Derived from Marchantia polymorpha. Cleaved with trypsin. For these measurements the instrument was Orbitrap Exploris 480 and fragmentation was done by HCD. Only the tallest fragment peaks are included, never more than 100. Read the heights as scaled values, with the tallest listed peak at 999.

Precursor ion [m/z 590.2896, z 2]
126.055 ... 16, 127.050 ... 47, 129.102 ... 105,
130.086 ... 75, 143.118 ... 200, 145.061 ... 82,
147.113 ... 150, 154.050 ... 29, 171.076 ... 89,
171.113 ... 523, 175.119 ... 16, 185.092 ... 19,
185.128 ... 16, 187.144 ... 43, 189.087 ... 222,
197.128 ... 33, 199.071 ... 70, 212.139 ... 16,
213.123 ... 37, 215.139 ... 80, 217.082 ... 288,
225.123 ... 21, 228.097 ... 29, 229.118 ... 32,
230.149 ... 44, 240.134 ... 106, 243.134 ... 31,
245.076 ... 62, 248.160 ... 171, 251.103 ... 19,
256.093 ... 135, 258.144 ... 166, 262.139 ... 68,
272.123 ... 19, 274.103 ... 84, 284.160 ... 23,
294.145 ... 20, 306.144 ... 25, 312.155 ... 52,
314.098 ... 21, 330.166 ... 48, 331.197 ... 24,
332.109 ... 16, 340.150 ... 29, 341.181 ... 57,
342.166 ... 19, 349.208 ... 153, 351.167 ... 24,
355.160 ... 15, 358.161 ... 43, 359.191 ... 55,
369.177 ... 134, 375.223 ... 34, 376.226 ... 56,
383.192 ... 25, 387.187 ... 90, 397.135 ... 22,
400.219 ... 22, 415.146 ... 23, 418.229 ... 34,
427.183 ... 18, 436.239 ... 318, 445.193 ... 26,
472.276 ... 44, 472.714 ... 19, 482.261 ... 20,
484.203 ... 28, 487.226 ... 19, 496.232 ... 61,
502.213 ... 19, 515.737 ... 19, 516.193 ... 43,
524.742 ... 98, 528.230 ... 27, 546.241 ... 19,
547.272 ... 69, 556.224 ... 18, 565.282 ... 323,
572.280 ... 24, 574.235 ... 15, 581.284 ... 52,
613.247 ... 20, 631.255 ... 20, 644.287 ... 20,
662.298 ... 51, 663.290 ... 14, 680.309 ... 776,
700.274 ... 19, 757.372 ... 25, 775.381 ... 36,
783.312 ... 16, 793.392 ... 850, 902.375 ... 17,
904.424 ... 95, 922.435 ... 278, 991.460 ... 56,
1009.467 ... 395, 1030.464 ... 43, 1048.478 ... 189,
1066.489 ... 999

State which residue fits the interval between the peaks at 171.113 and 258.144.
The spacing comes out at 87.031. That corresponds to serine (S), residue mass 87.032.

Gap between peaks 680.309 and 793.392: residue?
With a residue mass of 113.084, leucine or isoleucine (L/I) matches the gap of 113.083.

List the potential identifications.
LGSELDESTTK
Est. probability: 99%

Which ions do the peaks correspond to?
147.113 (y1) | 248.160 (y2) | 349.208 (y3) | 436.239 (y4) | 565.282 (y5) | 680.309 (y6) | 793.392 (y7) | 922.435 (y8) | 1009.467 (y9) | 1066.489 (y10) | 171.113 (b2) | 258.144 (b3) | 387.187 (b4) | 129.102 (y1-H2O) | 130.086 (y1-NH3) | 331.197 (y3-H2O) | 418.229 (y4-H2O) | 547.272 (y5-H2O) | 662.298 (y6-H2O) | 775.381 (y7-H2O) | 904.424 (y8-H2O) | 991.460 (y9-H2O) | 496.232 (y9-H2O 2+) | 1048.478 (y10-H2O) | 524.742 (y10-H2O 2+) | 240.134 (b3-H2O) | 369.177 (b4-H2O) | 482.261 (b5-H2O) | 143.118 (a2) | 230.149 (a3) | 359.191 (a4) | 581.284 (p-H2O 2+) | 127.050 (int GS-H2O) | 145.061 (int GS) | 171.076 (int ST-H2O) | 189.087 (int ST) | 199.071 (int SE-H2O) | 215.139 (int EL-CO) | 217.082 (int SE) | 225.123 (int EL-H2O) | 229.118 (int LD) | 243.134 (int EL) | 245.076 (int DE) | 256.093 (int GSE-H2O) | 274.103 (int GSE) | 312.155 (int SEL-H2O) | 314.098 (int DES-H2O) | 330.166 (int SEL) | 332.109 (int DES) | 340.150 (int ELD-H2O) | 358.161 (int ELD) | 445.193 (int SELD)

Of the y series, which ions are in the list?
y1, y2, y3, y4, y5, y6, y7, y8, y9 and y10.